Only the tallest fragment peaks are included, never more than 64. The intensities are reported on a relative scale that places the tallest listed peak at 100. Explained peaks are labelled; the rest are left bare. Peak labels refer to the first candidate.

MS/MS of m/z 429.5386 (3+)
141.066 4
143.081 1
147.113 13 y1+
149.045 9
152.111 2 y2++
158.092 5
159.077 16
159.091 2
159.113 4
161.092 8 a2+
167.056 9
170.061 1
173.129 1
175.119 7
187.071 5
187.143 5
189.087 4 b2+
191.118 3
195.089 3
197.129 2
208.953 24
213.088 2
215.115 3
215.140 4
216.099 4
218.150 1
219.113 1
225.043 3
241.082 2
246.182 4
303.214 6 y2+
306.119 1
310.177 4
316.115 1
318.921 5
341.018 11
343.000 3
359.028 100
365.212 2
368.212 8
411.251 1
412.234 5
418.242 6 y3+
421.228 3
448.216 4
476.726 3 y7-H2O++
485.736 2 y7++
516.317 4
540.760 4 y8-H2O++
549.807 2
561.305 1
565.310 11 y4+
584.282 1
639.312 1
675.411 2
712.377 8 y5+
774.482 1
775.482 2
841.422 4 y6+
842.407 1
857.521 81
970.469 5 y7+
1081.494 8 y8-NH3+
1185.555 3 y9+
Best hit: TSQEEFFDRK
P(correct): 99%
Molecular formula: C56H83N15O20
Calculated monoisotopic mass: 1285.5939 Da
Precursor mass error: +0.1 ppm
Intensity explained: 19%
Cleavages seen: 9 of 9
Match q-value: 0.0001
Protein's organism: Caenorhabditis elegans
Observed mass: 1285.594 Da
Residues the ladder does not order: none

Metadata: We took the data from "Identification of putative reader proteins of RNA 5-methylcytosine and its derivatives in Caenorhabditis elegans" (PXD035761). The specimen is from Caenorhabditis elegans. The sample: material: whole worm lysate, RNA bait pulldown; time: gravid adult; medium: NGM plates with E. coli HB101. The sample was digested using trypsin. Instrument = Q Exactive. Peaks come from MaxQuant's processed lists, in which most multiply charged fragments are given as 1+.